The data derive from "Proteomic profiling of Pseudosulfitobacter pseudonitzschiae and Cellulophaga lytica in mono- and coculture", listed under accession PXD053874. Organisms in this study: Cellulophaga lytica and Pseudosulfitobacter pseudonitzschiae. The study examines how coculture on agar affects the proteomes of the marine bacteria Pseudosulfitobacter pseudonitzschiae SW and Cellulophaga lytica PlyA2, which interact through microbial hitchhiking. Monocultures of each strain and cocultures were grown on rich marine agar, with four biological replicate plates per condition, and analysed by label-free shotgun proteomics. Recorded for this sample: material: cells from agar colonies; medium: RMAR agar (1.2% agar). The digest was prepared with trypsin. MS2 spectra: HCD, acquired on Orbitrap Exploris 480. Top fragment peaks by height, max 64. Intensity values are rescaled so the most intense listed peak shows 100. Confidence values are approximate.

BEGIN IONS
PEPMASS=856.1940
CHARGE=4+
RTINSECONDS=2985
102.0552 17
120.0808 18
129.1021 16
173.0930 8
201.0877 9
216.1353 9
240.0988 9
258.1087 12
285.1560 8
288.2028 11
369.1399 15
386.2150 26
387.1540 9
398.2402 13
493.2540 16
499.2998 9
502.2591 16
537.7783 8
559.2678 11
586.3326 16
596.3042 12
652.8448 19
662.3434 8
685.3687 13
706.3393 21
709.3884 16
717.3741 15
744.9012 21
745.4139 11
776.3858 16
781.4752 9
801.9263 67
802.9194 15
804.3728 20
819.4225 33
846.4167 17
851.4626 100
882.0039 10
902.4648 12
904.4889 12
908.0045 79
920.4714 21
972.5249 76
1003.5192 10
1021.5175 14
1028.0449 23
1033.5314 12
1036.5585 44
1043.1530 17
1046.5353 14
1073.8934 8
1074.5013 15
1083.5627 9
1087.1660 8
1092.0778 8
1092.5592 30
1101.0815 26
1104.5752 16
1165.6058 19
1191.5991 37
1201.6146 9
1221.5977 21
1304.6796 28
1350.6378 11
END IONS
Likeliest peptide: SKVEDFLTTAEEQEIVNAIISAEKNTSGEIR
Match probability: 0.99
Chemical formula: C146H241N39O55; Share of listed intensity explained: 80%; Bonds covered: 23 of 30; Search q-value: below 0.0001; Protein match: TPM domain-containing protein (Celly_0697, F0RBR5); Position in protein: 2-32
Peak identities: 288.20 [y_2]; 662.34 [y_6]; 776.39 [y_7]; 904.49 [y_8]; 1033.53 [y_9]; 1104.58 [y_10]; 1191.60 [y_11]; 596.30 [y_11++]; 1304.68 [y_12]; 652.84 [y_12++]; 709.39 [y_13++]; 744.90 [y_14++]; 801.93 [y_15++]; 851.46 [y_16++]; 908.00 [y_17++]; 972.52 [y_18++]; 1036.56 [y_19++]; 1101.08 [y_20++]; 1165.61 [y_21++]; 216.14 [b_2]; 559.27 [b_5]; 706.34 [b_6]; 819.42 [b_7]; 920.47 [b_8]; 1021.52 [b_9]; 1092.56 [b_10]; 1221.60 [b_11]; 1350.64 [b_12]; 804.37 [b_14++]; 1028.04 [y_19-NH3++]; 1092.08 [y_20-H2O++]; 902.46 [b_8-H2O]; 1003.52 [b_9-H2O]; 502.26 [b_9-H2O++]; 537.78 [b_10-H2O++]; 173.09 [internal TA]; 201.09 [internal AE]; 240.10 [internal EQ-H2O]; 258.11 [internal EQ]; 285.16 [internal VNA]; 369.14 [internal EEQ-H2O]; 387.15 [internal EEQ]; 398.24 [internal IVNA]; 102.06 [immonium E]; 120.08 [immonium F]